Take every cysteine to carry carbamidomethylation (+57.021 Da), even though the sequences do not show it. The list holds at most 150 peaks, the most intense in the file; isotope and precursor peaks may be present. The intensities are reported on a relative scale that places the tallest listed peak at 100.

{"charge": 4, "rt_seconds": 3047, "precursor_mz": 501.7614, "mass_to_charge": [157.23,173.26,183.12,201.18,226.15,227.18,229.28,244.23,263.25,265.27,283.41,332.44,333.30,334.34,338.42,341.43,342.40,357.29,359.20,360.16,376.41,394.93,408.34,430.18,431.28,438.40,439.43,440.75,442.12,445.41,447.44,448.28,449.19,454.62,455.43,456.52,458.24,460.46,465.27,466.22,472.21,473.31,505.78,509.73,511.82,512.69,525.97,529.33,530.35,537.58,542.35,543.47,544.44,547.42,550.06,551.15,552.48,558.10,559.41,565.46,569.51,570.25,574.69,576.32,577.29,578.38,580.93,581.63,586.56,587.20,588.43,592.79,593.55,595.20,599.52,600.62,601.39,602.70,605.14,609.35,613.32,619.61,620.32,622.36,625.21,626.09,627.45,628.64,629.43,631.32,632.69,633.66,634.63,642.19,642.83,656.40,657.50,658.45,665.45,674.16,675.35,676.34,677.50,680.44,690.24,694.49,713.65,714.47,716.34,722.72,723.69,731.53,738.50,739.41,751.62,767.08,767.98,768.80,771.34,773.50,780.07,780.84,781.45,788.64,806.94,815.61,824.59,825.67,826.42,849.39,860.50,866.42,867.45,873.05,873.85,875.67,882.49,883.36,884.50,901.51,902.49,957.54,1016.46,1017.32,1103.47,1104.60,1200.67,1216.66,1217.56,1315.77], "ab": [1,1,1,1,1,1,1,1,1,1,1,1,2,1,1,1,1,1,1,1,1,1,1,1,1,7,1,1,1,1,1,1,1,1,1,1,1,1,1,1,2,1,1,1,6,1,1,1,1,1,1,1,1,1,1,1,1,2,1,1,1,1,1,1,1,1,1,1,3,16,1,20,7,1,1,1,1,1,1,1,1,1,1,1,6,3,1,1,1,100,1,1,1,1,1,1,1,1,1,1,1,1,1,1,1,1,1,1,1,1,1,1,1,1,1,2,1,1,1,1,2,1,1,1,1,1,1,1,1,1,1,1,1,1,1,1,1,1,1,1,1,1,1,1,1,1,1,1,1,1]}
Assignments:
  438.40 y8++
  511.82 y14+++
  592.79 y16+++
  631.32 y17+++
Peptide: IDQDGPKLFDSLVKDGEK 99%
Modifications: none; Theoretical neutral mass: 2003.0211 Da; Measured neutral mass: 2003.016 Da; Order not fixed by the main ion series: Q3-D4, G5-D10, S11-K18

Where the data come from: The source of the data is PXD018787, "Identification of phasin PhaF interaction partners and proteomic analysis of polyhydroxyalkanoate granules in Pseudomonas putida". The sample derives from Pseudomonas putida KT2440. The protease used was trypsin. The instrument was LTQ Orbitrap Velos, and the fragmentation method was CID. Fragment tolerance: 0.5 m/z.